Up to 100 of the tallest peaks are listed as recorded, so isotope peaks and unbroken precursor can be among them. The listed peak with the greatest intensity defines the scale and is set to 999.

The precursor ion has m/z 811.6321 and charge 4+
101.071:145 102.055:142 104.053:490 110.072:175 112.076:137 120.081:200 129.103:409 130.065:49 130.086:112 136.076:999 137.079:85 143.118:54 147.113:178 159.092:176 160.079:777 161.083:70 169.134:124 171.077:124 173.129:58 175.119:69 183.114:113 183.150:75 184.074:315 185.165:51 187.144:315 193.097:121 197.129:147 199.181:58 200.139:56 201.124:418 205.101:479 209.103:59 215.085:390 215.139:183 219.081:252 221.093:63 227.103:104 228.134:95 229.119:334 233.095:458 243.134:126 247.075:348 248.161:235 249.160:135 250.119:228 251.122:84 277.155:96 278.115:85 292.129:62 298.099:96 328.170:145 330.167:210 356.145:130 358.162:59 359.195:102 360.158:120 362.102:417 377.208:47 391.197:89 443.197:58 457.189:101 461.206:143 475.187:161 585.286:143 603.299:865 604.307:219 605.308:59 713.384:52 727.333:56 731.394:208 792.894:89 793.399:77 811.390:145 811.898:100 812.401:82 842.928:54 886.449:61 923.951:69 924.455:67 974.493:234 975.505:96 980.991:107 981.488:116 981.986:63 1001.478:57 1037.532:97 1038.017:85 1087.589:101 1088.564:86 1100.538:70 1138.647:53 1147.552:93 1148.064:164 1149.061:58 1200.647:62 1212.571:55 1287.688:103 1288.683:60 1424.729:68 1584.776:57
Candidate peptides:
  MTLDMDLEGYLN(+0.98)YVC(+57.02)HSLLGWKPEETK (70%)
  MTLDMDLEGYLNYVC(+57.02)HSLLGWKPEETK isolated at M+1 (15%)
  anything else (15%)
Protein match: S-adenosyl-L-methionine-dependent methyltransferase (NCU04910, Q7S3V7)
Position in protein: 309-335
Measured neutral mass: 3242.499 Da
Interpreted peaks (first sequence): 147.11 -> y1; 248.16 -> y2; 377.21 -> y3; 603.30 -> y5; 731.39 -> y6; 974.49 -> y8; 1087.59 -> y9; 1200.65 -> y10; 1287.69 -> y11; 1424.73 -> y12; 1584.78 -> y13; 792.89 -> y13^2; 923.95 -> y15^2; 1038.02 -> y17^2; 1148.06 -> y19^2; 1212.57 -> y20^2; 233.10 -> b2; 461.21 -> b4; 129.10 -> y1-18; 130.09 -> y1-17; 359.20 -> y3-18; 585.29 -> y5-18; 713.38 -> y6-18; 215.09 -> b2-18; 328.17 -> b3-18; 443.20 -> b4-18; 205.10 -> a2; 173.13 -> internal-SL-28; 183.11 -> internal-SL-18; 187.14 -> internal-TL-28; 193.10 -> internal-GY-28; 197.13 -> internal-TL-18; 201.12 -> internal-SL; 215.14 -> internal-TL; 219.08 -> internal-DM-28; 221.09 -> internal-GY; 227.10 -> internal-PE; 229.12 -> internal-LD; 243.13 -> internal-LE; 247.08 -> internal-DM; 249.16 -> internal-YL-28; 277.16 -> internal-YL; 298.10 -> internal-C(+57.02)H; 330.17 -> internal-TLD; 356.15 -> internal-PEE; 358.16 -> internal-DLE; 360.16 -> internal-LDM; 362.10 -> internal-DMD; 457.19 -> internal-PEET; 475.19 -> internal-LDMD; 102.06 -> immonium E; 104.05 -> immonium M; 110.07 -> immonium H; 136.08 -> immonium Y; 159.09 -> immonium W; 137.08 -> immonium Y iso1; 604.31 -> y5 iso1; 605.31 -> y5 iso2; 793.40 -> y13^2 iso1; 924.46 -> y15^2 iso1; 975.51 -> y8 iso1; 1288.68 -> y11 iso1

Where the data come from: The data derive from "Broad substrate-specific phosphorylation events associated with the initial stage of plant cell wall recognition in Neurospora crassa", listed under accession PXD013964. The sample originates from Neurospora crassa. Sample details: strain: FGSC 2489; genotype: wild type; medium: Vogel's salts, pre-grown on 2% sucrose; treatment: D-galacturonic acid + L-rhamnose; dose: 1 mM each; time: 2 minute. Protein digestion was performed with trypsin. The spectra were recorded on Q Exactive.